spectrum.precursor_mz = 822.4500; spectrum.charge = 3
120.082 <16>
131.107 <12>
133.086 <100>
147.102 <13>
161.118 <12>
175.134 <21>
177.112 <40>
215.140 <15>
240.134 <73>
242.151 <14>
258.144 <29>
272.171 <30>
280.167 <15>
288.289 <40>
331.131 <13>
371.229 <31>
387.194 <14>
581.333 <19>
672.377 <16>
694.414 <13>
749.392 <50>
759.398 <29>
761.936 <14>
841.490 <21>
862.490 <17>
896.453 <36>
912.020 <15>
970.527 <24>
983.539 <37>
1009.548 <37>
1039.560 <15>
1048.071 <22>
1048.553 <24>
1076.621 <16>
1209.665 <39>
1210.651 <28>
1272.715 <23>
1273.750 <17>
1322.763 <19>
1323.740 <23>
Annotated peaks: 272.171 [y2 +PR], 672.377 [y6], 759.398 [y7 +S], 896.453 [y8 +H], 1009.548 [y9 +I], 1209.665 [y11 +SI], 1322.763 [y12 +I], 761.936 [y14++ +SI], 983.539 [y19++], 1048.071 [y20++ +E], 258.144 [b2 +[Carbamyl]-TL], 371.229 [b3 +L], 1039.560 [y20-NH3++], 240.134 [b2-H2O]
Call: [Carbamyl]-TLLEGSGLESIISIIHSSLAEPR 0.90
Chemical formula: C107H181N29O37
Share of listed intensity explained: 41%
Bond coverage: 11 of 22
Taxon: Homo sapiens
Precursor neutral mass: 2464.328 Da

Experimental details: Sample species: Homo sapiens. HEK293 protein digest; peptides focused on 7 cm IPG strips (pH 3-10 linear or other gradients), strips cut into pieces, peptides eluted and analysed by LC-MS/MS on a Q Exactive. Sample details: run type: fraction series; strain: HEK293; material: cells; dose: 250 µg peptide; fraction: 02. Digestion of the proteins employed trypsin. MS2 fragmentation method: HCD.